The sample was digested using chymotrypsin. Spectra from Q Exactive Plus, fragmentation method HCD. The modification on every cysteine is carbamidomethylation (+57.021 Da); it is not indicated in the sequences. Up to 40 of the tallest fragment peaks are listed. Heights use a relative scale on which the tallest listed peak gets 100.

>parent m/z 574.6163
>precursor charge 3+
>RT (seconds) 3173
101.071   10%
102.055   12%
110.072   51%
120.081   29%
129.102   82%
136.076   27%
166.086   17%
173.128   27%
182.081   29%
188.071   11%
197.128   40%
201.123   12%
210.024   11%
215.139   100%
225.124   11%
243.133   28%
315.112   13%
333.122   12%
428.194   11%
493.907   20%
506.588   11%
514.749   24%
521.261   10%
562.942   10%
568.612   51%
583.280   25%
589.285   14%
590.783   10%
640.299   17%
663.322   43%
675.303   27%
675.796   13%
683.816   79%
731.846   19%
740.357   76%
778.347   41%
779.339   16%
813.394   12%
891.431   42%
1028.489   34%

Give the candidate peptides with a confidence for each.
- ELLSNHHLDSQSRW: 99%

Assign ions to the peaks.
663.322: y5
778.347: y6
891.431: y7
1028.489: y8
514.749: y8++
583.280: y9++
640.299: y10++
683.816: y11++
740.357: y12++
493.907: y12+++
243.133: b2
675.303: y11-NH3++
731.846: y12-NH3++
225.124: b2-H2O
813.394: b7-H2O
521.261: b9-H2O++
102.055: a1
215.139: a2
568.612: prec-H2O+++
173.128: int LS-CO
201.123: int LS
101.071: immonium Q
110.072: immonium H